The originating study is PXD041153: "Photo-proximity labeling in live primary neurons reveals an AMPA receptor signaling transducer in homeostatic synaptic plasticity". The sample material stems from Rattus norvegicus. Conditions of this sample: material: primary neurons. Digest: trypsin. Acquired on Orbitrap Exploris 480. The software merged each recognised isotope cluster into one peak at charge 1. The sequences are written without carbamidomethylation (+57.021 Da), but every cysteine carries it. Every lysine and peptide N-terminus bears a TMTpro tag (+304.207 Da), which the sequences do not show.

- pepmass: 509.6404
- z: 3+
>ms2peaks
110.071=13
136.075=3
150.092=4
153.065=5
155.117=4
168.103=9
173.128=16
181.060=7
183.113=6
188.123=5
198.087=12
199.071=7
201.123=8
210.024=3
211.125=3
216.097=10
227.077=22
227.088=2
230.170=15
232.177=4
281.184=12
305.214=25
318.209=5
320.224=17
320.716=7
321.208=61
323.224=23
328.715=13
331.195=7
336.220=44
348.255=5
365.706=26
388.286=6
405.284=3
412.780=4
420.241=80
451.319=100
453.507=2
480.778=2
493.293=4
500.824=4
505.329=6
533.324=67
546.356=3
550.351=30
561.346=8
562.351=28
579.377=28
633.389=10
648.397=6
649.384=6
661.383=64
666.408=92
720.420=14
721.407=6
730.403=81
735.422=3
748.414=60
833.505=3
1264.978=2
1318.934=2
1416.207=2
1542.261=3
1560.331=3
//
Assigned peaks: 173.13 (int. SI-CO) | 183.11 (int. SI-H2O) | 198.09 (int. QS-H2O) | 201.12 (int. SI) | 216.10 (int. QS) | 305.21 (tag ion) | 420.24 (b1) | 451.32 (y1) | 505.33 (a2) | 533.32 (b2) | 562.35 (y2-NH3) | 579.38 (y2) | 633.39 (a3) | 648.40 (y3-H2O) | 649.38 (y3-NH3) | 661.38 (b3) | 666.41 (y3) | 720.42 (a4) | 730.40 (b4-H2O) | 748.41 (b4)
What it could be:
  DLQSISQK: very strong
Mods: only the fixed ones
Calculated monoisotopic mass: 1525.8961 Da
Precursor mass error: +2.1 ppm
Share of listed intensity explained: 63%
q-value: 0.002
Species: Rattus norvegicus
Neutral mass: 1525.899 Da